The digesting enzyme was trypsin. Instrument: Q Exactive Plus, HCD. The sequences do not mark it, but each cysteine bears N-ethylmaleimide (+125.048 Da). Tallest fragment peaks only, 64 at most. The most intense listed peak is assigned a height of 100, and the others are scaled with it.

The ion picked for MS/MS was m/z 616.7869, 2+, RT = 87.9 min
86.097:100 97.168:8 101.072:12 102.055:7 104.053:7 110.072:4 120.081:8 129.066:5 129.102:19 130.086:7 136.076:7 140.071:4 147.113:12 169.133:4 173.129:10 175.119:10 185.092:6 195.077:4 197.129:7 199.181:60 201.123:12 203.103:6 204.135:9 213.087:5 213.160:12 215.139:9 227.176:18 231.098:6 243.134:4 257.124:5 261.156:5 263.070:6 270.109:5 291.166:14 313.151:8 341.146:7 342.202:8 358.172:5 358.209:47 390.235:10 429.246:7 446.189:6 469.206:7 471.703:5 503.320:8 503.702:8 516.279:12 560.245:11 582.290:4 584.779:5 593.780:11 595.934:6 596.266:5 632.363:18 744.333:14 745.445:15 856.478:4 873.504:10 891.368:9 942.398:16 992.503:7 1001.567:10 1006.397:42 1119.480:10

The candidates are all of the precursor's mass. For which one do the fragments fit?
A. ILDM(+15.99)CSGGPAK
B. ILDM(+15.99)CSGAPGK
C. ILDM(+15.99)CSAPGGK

The peptide is ILDM(+15.99)CSAPGGK (C).

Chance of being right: 99%
Annotation: Imm-L/I at 86.097, a2 at 199.181, y4 at 358.209, y9 at 1006.397, y1-18 at 129.102, b2 at 227.176, y9-64 at 942.398, y7 at 744.333, y1 at 147.113, y6 at 516.279, y10^2+ at 560.245, y10 at 1119.480, y8 at 891.368, y2 at 204.135, y9^2+ at 503.702, internal SAPG at 313.151, b3 at 342.202, Imm-M at 104.053, y1-17 at 130.086, y5 at 429.246, y8^2+ at 446.189, internal DM(+15.99) at 263.070, y3 at 261.156, y9-64^2+ at 471.703
Probable second peptide in the scan: ETGAQIEIVSGK, 2+, precursor 616.33. Ions: b2 at 231.098, y3 at 291.166, y4 at 390.235, y5 at 503.320, y6 at 632.363, y7 at 745.445, y8 at 873.504, y10 at 1001.567